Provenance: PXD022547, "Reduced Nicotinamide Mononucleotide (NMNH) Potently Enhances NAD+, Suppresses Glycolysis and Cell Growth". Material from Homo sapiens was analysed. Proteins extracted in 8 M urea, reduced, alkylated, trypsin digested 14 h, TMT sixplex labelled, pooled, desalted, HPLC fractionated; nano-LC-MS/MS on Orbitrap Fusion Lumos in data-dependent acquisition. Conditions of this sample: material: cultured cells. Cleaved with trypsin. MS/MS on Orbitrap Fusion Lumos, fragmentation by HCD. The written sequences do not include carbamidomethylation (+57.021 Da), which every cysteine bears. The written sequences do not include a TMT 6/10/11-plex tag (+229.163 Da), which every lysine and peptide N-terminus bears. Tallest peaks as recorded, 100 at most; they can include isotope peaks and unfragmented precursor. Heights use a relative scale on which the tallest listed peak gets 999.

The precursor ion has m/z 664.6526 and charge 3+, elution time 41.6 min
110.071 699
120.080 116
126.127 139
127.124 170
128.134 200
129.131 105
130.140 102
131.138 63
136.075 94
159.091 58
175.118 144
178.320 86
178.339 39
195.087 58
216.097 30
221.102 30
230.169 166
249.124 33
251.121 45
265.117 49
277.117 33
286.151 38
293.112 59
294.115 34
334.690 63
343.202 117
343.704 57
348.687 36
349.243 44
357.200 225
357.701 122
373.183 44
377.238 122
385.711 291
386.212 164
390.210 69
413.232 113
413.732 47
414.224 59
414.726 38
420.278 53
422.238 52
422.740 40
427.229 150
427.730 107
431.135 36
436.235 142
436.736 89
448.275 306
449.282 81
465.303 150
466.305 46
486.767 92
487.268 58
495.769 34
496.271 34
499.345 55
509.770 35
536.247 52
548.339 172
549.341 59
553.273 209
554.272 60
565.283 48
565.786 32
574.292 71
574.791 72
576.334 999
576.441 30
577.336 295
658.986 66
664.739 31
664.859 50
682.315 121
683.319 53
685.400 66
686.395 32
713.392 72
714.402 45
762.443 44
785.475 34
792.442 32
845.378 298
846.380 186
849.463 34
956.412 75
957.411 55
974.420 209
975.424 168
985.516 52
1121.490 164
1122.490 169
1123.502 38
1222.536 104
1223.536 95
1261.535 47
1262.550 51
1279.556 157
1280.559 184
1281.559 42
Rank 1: FAQHGTFEYEYSQR
Certainty: almost certain, 99%
Molecular formula: C88[13C]4H127N22[15N]O27
Calculated mass: 1990.9376 Da
Mass error: -0.8 ppm
Matched intensity: 82%
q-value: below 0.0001
Protein's organism: Homo sapiens
Observed mass: 1990.936 Da
Order taken from the database: S12-Q13
Fragment matches: imm(H) = 110.071; imm(F) = 120.080; tag reporter = 126.127; tag reporter = 127.124; tag reporter = 128.134; tag reporter = 129.131; tag reporter = 130.140; tag reporter = 131.138; imm(Y) = 136.075; y1 = 175.118; HG internal = 195.087; SQ internal = 216.097; whole tag = 230.169; TF internal = 249.124; EY-CO internal = 265.117; FE internal = 277.117; y2-NH3 = 286.151; EY internal = 293.112; b4-NH3++ = 348.687; a1 = 349.243; b4++ = 357.200; b4++ 13C = 357.701; y3-NH3 = 373.183; b1 = 377.238; b5++ = 385.711; b5++ 13C = 386.212; y3 = 390.210; a2 = 420.278; b6-H2O++ = 427.229; b6-H2O++ 13C = 427.730; b6++ = 436.235; b6++ 13C = 436.736; b2 = 448.275; b2 13C = 449.282; b7++ = 509.770; y4-NH3 = 536.247; a3 = 548.339; a3 13C = 549.341; y4 = 553.273; y4 13C = 554.272; b8-H2O++ = 565.283; b8-H2O++ 13C = 565.786; b8++ = 574.292; b8++ 13C = 574.791; b3 = 576.334; b3 13C = 577.336; y5 = 682.315; y5 13C = 683.319; a4 = 685.400; b4 = 713.392; b4 13C = 714.402; y6 = 845.378; y6 13C = 846.380; y7-H2O = 956.412; y7-H2O 13C = 957.411; y7 = 974.420; y7 13C = 975.424; y8 = 1121.490; y8 13C = 1122.490; y8 13C2 = 1123.502; y9 = 1222.536; y9 13C = 1223.536; y10 = 1279.556; y10 13C = 1280.559; y10 13C2 = 1281.559